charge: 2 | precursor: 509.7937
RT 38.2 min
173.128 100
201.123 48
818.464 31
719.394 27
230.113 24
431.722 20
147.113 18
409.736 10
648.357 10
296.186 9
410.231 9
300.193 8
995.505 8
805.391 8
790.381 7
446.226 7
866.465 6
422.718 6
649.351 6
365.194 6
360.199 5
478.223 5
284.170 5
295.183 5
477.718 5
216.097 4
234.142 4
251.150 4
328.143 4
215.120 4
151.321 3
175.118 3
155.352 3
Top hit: SIVAHLNHK (prob. 99%)
Modified residues: none | Chemical formula: C45H75N15O12 | Matched intensity: 64% | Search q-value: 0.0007 | Observed mass: 1017.573 Da
Explained peaks: 147.113 y1 | 284.170 y2 | 648.357 y5 | 719.394 y6 | 360.199 y6++ | 818.464 y7 | 409.736 y7++ | 201.123 b2 | 300.193 b3 | 173.128 a2 | 251.150 internal HL | 365.194 internal HLN

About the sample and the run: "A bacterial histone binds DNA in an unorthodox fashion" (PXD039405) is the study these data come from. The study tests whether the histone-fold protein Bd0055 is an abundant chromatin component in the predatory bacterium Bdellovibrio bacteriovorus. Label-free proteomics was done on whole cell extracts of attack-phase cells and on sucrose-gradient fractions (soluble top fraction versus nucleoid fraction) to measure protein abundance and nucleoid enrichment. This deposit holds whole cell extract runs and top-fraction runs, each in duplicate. The sample: organism: Bdellovibrio bacteriovorus; material: cells; extract: whole cell extract; method: Q Exactive, HCD, 120 min gradient. The digesting enzyme was trypsin. Spectra were acquired by HCD fragmentation.